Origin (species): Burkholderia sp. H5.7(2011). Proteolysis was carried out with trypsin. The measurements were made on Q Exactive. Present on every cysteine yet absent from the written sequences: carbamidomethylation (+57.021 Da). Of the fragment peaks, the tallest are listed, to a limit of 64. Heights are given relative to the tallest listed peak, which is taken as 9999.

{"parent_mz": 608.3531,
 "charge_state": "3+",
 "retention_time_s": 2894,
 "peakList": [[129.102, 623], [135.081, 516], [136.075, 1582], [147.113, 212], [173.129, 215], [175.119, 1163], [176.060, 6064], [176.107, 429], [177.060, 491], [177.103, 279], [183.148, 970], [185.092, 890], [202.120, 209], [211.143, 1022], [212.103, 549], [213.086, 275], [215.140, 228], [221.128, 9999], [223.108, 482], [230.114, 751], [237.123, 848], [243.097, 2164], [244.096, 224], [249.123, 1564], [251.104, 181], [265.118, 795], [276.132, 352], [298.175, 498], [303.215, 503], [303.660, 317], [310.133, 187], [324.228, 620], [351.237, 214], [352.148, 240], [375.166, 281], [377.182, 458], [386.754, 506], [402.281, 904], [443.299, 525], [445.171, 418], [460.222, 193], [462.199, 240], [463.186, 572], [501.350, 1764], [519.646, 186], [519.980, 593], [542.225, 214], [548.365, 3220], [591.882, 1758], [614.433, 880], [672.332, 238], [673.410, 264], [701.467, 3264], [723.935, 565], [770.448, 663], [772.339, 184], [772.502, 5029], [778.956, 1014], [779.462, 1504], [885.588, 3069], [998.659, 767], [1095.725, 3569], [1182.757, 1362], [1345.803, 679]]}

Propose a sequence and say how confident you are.
TFQTYSPLLASIVVKR [0.99]

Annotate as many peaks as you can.
175.119: y(1), 303.215: y(2), 402.281: y(3), 501.350: y(4), 614.433: y(5), 701.467: y(6), 351.237: y(6) 2+, 772.502: y(7), 386.754: y(7) 2+, 885.588: y(8), 443.299: y(8) 2+, 1095.725: y(10), 548.365: y(10) 2+, 1182.757: y(11), 591.882: y(11) 2+, 1345.803: y(12), 673.410: y(12) 2+, 723.935: y(13) 2+, 249.123: b(2), 377.182: b(3), 778.956: y(14)-H2O 2+, 779.462: y(14)-NH3 2+, 460.222: b(4)-H2O, 221.128: a(2), 183.148: PL-CO internal, 185.092: SP internal, 202.120: QT-CO internal, 211.143: PL internal, 212.103: QT-H2O internal, 223.108: YS-CO internal, 230.114: QT internal, 237.123: TY-CO internal, 251.104: YS internal, 265.118: TY internal, 276.132: FQ internal, 298.175: SPL internal, 324.228: PLL internal, 352.148: TYS internal, 136.075: immonium Y

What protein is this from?
Large ribosomal subunit protein bL19 (rplS, A0A1B4PQ68, Burkholderia cepacia), residues 77 to 92 (other genes whose proteins hold it: 1).

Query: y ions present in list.
y1, y2, y3, y4, y5, y6, y7, y8, y10, y11, y12 and y13.